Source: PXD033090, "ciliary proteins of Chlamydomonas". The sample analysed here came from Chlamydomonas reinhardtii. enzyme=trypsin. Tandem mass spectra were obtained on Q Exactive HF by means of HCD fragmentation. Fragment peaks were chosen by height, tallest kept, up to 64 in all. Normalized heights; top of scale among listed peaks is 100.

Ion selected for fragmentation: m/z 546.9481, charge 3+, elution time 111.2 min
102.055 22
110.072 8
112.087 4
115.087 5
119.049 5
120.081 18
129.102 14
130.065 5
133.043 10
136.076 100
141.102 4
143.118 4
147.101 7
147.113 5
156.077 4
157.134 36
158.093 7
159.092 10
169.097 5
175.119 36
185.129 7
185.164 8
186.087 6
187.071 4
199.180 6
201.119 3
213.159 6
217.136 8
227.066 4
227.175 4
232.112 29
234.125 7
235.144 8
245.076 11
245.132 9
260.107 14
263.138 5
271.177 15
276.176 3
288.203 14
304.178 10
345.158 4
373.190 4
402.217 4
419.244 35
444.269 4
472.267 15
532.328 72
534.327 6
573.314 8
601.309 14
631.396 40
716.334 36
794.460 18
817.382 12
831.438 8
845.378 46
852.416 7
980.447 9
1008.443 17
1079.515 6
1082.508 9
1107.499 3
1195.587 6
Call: RFPAEDEYVLMLR - 0.99
Mods: none; Theoretical neutral mass: 1637.8236 Da; Matched intensity: 72%; Cleavages seen: 11 of 12; Protein's organism: Chlamydomonas reinhardtii; Neutral mass: 1637.822 Da; Stretches of unproven order: R1-F2
Fragment ions:
102.055 22 imm E
110.072 8 none
112.087 4 imm R-NH3
115.087 5 none
119.049 5 none
120.081 18 imm F
129.102 14 none
130.065 5 none
133.043 10 none
136.076 100 imm Y
141.102 4 PA-CO internal
143.118 4 none
147.101 7 none
147.113 5 none
156.077 4 none
157.134 36 none
158.093 7 y1-NH3+
159.092 10 none
169.097 5 PA internal
175.119 36 y1+
185.129 7 none
185.164 8 VL-CO internal
186.087 6 none
187.071 4 none
199.180 6 none
201.119 3 b3++
213.159 6 VL internal
217.136 8 LM-CO internal
227.066 4 ED-H2O internal
227.175 4 none
232.112 29 none
234.125 7 none
235.144 8 YV-CO internal
245.076 11 ED internal
245.132 9 LM internal
260.107 14 none
263.138 5 YV internal
271.177 15 y2-NH3+
276.176 3 none
288.203 14 y2+
304.178 10 b2+
345.158 4 none
373.190 4 none
402.217 4 y3-NH3+
419.244 35 y3+
444.269 4 a4+
472.267 15 b4+
532.328 72 y4+
534.327 6 none
573.314 8 a5+
601.309 14 b5+
631.396 40 y5+
716.334 36 b6+
794.460 18 y6+
817.382 12 a7+
831.438 8 none
845.378 46 b7+
852.416 7 none
980.447 9 a8+
1008.443 17 b8+
1079.515 6 none
1082.508 9 none
1107.499 3 none
1195.587 6 none